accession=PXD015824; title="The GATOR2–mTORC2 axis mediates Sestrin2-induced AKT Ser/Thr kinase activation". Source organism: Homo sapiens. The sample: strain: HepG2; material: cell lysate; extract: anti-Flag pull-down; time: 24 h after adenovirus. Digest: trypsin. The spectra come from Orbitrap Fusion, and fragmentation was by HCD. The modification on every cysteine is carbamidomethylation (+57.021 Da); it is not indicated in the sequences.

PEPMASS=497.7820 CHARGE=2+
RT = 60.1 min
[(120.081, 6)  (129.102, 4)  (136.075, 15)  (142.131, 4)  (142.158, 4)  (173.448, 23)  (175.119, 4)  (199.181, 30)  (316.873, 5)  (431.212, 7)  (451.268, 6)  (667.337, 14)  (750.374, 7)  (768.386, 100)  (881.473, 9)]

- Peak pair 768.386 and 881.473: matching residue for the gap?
  gap=113.087; residue=leucine or isoleucine (L/I); residue mass=113.084

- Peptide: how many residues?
  It contains 8 residues.

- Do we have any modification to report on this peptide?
  No modification to report.

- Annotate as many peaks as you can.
  y1+ at 175.119 | y3+ at 451.268 | y5+ at 667.337 | y6+ at 768.386 | y7+ at 881.473 | y6-H2O+ at 750.374 | a2+ at 199.181 | internal ITSE at 431.212 | Imm-Y at 136.075

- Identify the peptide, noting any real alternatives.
  IITSELYR
Confidence in the match: 99%
Runners-up: none